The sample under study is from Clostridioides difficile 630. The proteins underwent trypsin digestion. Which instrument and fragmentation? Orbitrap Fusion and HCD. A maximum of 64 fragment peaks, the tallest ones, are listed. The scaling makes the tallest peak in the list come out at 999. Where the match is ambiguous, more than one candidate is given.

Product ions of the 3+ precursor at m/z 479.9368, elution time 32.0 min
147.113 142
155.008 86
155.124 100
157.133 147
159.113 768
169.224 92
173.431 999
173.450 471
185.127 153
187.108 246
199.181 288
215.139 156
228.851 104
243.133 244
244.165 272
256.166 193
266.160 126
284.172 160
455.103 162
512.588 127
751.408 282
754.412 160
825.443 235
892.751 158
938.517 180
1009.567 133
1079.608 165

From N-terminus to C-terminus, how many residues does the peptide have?
Its length is 13 residues.

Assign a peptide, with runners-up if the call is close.
SVELALADLELHK
Probability: 99%

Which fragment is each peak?
147.113 y(1) | 284.172 y(2) | 754.412 y(6) | 825.443 y(7) | 1009.567 y(9) | 187.108 b(2) | 266.160 y(2)-H2O | 159.113 a(2) | 256.166 internal ALA

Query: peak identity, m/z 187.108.
The ion observed at m/z 187.108 is b(2). It represents the first 2 residues (SV), charge 1+.

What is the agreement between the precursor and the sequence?
The deviation from the calculated m/z of 479.9364 is +0.7 ppm.

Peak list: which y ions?
y1, y2, y6, y7 and y9.

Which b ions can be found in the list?
b2.